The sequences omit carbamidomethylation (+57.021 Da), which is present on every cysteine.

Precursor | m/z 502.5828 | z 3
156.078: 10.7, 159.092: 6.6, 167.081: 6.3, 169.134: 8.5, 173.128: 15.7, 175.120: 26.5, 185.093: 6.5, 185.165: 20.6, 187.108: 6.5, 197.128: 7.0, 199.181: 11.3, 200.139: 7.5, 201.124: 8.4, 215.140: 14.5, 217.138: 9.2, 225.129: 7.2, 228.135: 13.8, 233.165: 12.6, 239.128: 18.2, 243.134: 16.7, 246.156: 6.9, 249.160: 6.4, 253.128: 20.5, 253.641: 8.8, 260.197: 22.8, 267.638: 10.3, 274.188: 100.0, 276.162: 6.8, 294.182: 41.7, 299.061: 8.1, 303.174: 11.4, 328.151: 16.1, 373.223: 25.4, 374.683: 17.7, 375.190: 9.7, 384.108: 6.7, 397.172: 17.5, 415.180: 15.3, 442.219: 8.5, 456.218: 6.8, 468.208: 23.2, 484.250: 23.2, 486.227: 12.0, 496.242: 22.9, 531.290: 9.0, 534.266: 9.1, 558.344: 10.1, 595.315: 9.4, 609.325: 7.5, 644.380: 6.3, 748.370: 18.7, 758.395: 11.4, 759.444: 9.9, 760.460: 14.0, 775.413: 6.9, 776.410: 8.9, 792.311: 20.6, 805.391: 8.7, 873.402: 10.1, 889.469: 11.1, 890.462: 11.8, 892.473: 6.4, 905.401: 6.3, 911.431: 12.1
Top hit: PELHGVDYVSDFK (99%)
PTMs: none
Chemical formula: C69H100N16O22
Mass error: +4.5 ppm
Explained intensity: 20%
Bond coverage: 7 of 12
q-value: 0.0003
Observed mass: 1504.727 Da
Peptide ends: one end was not made by the enzyme
Stretches of unproven order: P1-H4, S10-D11, F12-K13
Peak annotations:
156.078: 10.7 [n/a], 159.092: 6.6 [n/a], 167.081: 6.3 [n/a], 169.134: 8.5 [n/a], 173.128: 15.7 [n/a], 175.120: 26.5 [n/a], 185.093: 6.5 [n/a], 185.165: 20.6 [n/a], 187.108: 6.5 [n/a], 197.128: 7.0 [n/a], 199.181: 11.3 [n/a], 200.139: 7.5 [n/a], 201.124: 8.4 [n/a], 215.140: 14.5 [n/a], 217.138: 9.2 [n/a], 225.129: 7.2 [n/a], 228.135: 13.8 [n/a], 233.165: 12.6 [n/a], 239.128: 18.2 [b4++], 243.134: 16.7 [n/a], 246.156: 6.9 [n/a], 249.160: 6.4 [n/a], 253.128: 20.5 [n/a], 253.641: 8.8 [n/a], 260.197: 22.8 [n/a], 267.638: 10.3 [b5++], 274.188: 100.0 [n/a], 276.162: 6.8 [n/a], 294.182: 41.7 [y2], 299.061: 8.1 [n/a], 303.174: 11.4 [n/a], 328.151: 16.1 [n/a], 373.223: 25.4 [n/a], 374.683: 17.7 [b7++], 375.190: 9.7 [n/a], 384.108: 6.7 [n/a], 397.172: 17.5 [n/a], 415.180: 15.3 [n/a], 442.219: 8.5 [n/a], 456.218: 6.8 [b8++], 468.208: 23.2 [n/a], 484.250: 23.2 [n/a], 486.227: 12.0 [n/a], 496.242: 22.9 [y4], 531.290: 9.0 [n/a], 534.266: 9.1 [b5], 558.344: 10.1 [n/a], 595.315: 9.4 [y5], 609.325: 7.5 [n/a], 644.380: 6.3 [n/a], 748.370: 18.7 [b7], 758.395: 11.4 [n/a], 759.444: 9.9 [n/a], 760.460: 14.0 [n/a], 775.413: 6.9 [n/a], 776.410: 8.9 [n/a], 792.311: 20.6 [n/a], 805.391: 8.7 [n/a], 873.402: 10.1 [y7], 889.469: 11.1 [n/a], 890.462: 11.8 [n/a], 892.473: 6.4 [n/a], 905.401: 6.3 [n/a], 911.431: 12.1 [b8]

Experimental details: Conditions of this sample: organism: Plasmodium falciparum; strain: NF54; extract: streptavidin pull-down of biotinylated proteins; method: nanoLC-MS/MS Orbitrap Exploris 480 DDA positive mode. Protease: trypsin. The technique used to fragment the peptides was HCD.